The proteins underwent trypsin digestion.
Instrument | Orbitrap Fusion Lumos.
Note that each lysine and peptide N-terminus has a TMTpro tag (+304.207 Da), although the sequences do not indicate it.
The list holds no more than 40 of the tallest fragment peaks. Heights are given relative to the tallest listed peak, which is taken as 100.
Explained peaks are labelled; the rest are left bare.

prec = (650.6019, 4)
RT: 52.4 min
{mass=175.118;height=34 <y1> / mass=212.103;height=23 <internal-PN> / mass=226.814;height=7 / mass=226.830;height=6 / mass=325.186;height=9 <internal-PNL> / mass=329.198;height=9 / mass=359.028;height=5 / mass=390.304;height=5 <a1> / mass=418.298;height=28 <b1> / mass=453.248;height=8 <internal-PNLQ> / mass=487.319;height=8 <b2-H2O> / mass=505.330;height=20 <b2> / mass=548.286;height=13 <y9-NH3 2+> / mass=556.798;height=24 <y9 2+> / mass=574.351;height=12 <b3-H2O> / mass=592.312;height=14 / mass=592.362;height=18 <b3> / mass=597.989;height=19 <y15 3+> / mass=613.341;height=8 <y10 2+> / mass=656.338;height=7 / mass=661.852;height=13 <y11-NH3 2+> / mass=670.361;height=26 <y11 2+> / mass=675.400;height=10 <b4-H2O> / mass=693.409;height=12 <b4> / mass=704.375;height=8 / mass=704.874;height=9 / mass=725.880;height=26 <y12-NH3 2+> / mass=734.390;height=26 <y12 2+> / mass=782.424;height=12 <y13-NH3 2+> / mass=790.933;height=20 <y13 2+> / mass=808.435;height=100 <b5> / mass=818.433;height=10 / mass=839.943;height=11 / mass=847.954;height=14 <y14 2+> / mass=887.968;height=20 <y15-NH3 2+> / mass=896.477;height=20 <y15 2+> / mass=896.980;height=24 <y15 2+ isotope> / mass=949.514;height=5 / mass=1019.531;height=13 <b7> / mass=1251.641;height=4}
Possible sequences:
1) LSSTDPNLQNIPVRNEEGRR: 0.99
Modified residues: only the fixed ones; Mass error: -0.5 ppm; Matched intensity: 86%; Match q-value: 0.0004